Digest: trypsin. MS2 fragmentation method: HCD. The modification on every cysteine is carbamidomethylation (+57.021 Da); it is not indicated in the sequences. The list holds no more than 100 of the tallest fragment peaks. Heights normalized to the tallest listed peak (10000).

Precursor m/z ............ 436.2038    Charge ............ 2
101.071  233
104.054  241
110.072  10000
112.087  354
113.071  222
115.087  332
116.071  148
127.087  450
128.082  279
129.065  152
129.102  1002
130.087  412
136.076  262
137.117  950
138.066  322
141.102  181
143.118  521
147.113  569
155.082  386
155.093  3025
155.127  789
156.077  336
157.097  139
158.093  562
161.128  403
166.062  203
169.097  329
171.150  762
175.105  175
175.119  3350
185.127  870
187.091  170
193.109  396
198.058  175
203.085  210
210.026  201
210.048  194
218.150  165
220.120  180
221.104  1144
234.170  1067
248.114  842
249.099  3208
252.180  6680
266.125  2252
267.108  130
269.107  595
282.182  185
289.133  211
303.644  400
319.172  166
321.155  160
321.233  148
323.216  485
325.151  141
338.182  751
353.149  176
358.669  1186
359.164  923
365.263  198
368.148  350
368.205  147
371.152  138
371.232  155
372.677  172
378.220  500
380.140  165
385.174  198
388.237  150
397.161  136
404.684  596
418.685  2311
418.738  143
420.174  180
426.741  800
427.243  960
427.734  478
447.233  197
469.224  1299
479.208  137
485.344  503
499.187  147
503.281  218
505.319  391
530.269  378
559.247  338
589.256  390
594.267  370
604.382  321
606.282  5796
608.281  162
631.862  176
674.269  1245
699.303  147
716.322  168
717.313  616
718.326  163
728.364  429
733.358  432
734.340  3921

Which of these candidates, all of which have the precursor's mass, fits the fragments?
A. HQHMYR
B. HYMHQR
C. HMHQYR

Answer: A
Match counts for b and y ions: 7 for A, 2 for B and 4 for C.

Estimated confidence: confident, 99%
Assigned peaks:
175.119	y1
338.182	y2
469.224	y3
606.282	y4
303.644	y4^2+
734.340	y5
266.125	b2
158.093	y1-NH3
321.155	y2-NH3
589.256	y4-NH3
717.313	y5-NH3
359.164	y5-NH3^2+
248.114	b2-H2O
249.099	b2-NH3
385.174	b3-H2O
269.107	int(HM)
101.071	immonium Q
104.054	immonium M
110.072	immonium H
112.087	immonium R-NH3
136.076	immonium Y